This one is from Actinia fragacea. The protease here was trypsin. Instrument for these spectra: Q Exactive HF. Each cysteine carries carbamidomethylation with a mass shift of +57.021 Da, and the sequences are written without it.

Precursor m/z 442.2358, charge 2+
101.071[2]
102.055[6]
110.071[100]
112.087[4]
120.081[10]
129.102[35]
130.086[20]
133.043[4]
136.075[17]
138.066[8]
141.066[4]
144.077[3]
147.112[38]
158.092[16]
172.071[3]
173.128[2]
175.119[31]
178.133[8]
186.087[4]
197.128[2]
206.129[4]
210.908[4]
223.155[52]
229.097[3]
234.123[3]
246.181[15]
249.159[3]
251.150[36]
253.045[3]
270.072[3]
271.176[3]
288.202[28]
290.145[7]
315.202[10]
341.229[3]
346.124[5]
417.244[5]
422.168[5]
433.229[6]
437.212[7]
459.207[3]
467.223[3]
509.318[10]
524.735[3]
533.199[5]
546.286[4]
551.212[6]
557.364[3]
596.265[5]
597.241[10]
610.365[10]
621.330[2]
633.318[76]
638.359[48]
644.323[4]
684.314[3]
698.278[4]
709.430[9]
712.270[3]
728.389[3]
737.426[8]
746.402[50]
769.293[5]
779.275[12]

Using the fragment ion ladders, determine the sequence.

For the precursor at m/z 442.2358 in charge state 2+, the neutral mass is 882.457 Da.

y fragments, read from the C-terminus, starting with one water and one proton (19.018):
y1 175.119: +156.101 = R
y2 288.202: +113.083 = L/I
y3 417.244: +129.042 = E
y4 546.286: +129.042 = E
y5 633.318: +87.032 = S
y6 746.402: +113.084 = L/I
Remaining mass between the last y ion and MH+: 137.06 = H

Start at 1.007 (a proton) and follow the b series from the N-terminus:
b2 251.150: +250.143 = a gap, perhaps H + L/I
b4 467.223: +216.073 = a gap, perhaps D + T, or E + S
b5 596.265: +129.042 = E
Gap from the last b ion to MH+ - H2O: 269.19 = a gap, perhaps L/I + R

HLSEEIR, calculated mass 882.456 Da, is the peptide that was matched. The steps do not tell L from I, so the letters chosen there are not shown by the ladders.

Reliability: firm
Fragment assignments: 110.071 (imm(H)) | 633.318 (y5) | 223.155 (a2) | 746.402 (y6) | 251.150 (b2) | 175.119 (y1) | 288.202 (y2) | 158.092 (y1-NH3) | 433.229 (p-H2O 2+) | 102.055 (imm(E)) | 596.265 (b5) | 417.244 (y3) | 346.124 (internal SEE) | 112.087 (imm(R-NH3)) | 546.286 (y4) | 467.223 (b4) | 728.389 (y6-H2O) | 271.176 (y2-NH3) | 459.207 (internal LSEE)